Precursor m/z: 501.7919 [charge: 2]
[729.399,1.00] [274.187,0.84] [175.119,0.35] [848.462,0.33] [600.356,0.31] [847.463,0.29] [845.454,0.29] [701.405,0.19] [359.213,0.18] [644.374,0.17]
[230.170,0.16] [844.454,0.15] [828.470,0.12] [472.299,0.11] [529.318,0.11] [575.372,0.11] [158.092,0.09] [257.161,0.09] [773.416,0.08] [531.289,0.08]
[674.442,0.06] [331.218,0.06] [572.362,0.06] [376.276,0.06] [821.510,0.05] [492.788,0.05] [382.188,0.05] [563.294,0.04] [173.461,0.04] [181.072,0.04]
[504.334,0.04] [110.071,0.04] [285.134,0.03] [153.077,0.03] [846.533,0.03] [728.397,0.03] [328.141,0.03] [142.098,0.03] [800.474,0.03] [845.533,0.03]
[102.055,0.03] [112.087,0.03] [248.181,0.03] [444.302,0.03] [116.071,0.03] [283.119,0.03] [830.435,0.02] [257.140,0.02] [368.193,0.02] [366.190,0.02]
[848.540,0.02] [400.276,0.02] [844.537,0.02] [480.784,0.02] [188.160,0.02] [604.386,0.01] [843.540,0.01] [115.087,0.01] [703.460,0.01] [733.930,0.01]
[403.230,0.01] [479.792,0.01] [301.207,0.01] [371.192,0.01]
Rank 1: (+229.16)-EIGAEVR
How sure: 0.99
PTMs: a TMT 6/10/11-plex tag on the N-terminus | Formula: C40[13C]4H76N11[15N]O14 | Precursor mass error: -1.6 ppm | Cleavages seen: 6 of 6 | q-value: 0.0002 | Source protein: Pyruvate dehydrogenase E1 component subunit alpha, testis-specific form, mitochondrial (PDHA2, P29803) | Taxon: Homo sapiens | Measured neutral mass: 1001.569 Da
Ions assigned: 729.399 is b5, 274.187 is y2, 175.119 is y1, 600.356 is b4, 701.405 is a5, 359.213 is b1, 644.374 is y6, 230.170 is intact tag, 828.470 is b6, 472.299 is b2, 529.318 is b3, 158.092 is y1-17, 257.161 is y2-17, 531.289 is y5, 331.218 is a1, 572.362 is a4, 492.788 is precursor-18(2+), 800.474 is a6, 102.055 is imm. E, 112.087 is imm. R-17, 444.302 is a2, 257.140 is y5-18(2+), 403.230 is y3, 371.192 is internal IGAE

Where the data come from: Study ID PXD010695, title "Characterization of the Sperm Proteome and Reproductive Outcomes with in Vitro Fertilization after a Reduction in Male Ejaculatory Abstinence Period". The biological material was derived from Homo sapiens. Recorded for this sample: material: sperm from semen; clinical group: normal. For digestion, trypsin was used. Peptides were fragmented with HCD and the spectra were recorded on Orbitrap Fusion.